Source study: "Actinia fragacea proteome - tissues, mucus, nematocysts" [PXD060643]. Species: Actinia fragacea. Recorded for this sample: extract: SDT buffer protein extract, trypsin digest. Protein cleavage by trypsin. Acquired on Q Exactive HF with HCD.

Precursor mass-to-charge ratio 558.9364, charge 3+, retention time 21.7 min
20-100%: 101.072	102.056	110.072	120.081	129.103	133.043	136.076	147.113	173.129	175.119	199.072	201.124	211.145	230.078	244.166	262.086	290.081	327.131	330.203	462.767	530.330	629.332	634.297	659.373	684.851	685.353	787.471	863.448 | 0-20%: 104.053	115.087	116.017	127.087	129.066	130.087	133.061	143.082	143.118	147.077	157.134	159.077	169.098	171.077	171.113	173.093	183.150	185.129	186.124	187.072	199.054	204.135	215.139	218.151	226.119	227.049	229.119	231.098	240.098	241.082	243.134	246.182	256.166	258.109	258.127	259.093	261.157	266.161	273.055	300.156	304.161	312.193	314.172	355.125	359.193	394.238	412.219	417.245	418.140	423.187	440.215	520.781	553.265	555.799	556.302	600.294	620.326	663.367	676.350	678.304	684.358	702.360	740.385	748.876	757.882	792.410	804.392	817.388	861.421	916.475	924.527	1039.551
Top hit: C(cam)EQFADHKELIER, almost certain
Modifications: carbamidomethylation on C1 | Calculated mass: 1673.7832 Da | Precursor mass error: +2.5 ppm | Intensity explained: 40% | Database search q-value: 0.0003 | From protein: Uncharacterized protein LOC116298724 (LOC116298724, A0A6P8IBY6) | Precursor neutral mass: 1673.787 Da | Termini: one end was not made by the enzyme
Marked peaks:
101.07,imm Q
102.06,imm E
110.07,imm H
120.08,imm F
133.04,a1+
175.12,y1+
262.09,a2+
290.08,b2+
304.16,y2+
394.24,y6++
417.25,y3+
418.14,b3+
462.77,y7++
530.33,y4+
553.27,parent-NH3+++
555.80,y9++
556.30,y9++ 13C
620.33,y10-H2O++
629.33,y10++
659.37,y5+
684.36,y11-H2O++
684.85,y11-NH3++
685.35,y11-NH3++ 13C
748.88,y12-H2O++
757.88,y12++
787.47,y6+
924.53,y7+
1039.55,y8+